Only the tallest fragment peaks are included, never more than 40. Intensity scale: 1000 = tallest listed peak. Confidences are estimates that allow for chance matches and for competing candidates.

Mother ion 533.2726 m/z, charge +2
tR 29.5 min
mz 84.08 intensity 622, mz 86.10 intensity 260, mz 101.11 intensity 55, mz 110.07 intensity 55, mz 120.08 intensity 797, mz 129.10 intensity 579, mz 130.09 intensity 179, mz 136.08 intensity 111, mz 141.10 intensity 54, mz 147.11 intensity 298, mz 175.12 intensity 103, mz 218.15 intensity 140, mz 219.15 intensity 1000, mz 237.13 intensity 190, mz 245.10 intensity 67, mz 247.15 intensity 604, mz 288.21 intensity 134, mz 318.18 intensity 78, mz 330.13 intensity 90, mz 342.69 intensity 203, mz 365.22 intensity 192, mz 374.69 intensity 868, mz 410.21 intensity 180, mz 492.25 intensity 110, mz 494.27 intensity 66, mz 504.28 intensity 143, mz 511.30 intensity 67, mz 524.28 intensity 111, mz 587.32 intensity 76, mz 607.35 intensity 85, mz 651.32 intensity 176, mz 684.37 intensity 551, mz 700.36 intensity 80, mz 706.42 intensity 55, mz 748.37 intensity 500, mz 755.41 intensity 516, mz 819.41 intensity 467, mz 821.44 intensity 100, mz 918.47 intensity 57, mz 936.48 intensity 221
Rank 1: FVAPM[+15.9949]SELR [99%]
Mods: oxidation on M5 | Chemical formula: C47H76N12O14S | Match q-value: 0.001 | Source protein: Large ribosomal subunit protein bL25 (rplY, A0A2M8TU77) | Observed mass: 1064.531 Da
Explained peaks:
86.10,immonium L/I
120.08,immonium F
175.12,y1
219.15,a2
245.10,int. PM[+15.9949]
247.15,b2
288.21,y2
318.18,b3
342.69,y6-CH4SO++
374.69,y6++
410.21,y7++
504.28,y4
524.28,precursor-H2O++
587.32,y5-CH4SO
651.32,y5
684.37,y6-CH4SO
748.37,y6
755.41,y7-CH4SO
819.41,y7
918.47,y8

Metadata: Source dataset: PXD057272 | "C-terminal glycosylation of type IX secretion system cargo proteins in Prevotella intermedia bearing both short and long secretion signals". Source species: Prevotella intermedia ATCC 25611 = DSM 20706. Conditions of this sample: strain: ATCC 25611; medium: brain-heart infusion and tryptic soy broth with hemin, vitamin K and cysteine; time: 24 h growth. Protein cleavage by trypsin. Spectra were acquired on Orbitrap Fusion Lumos.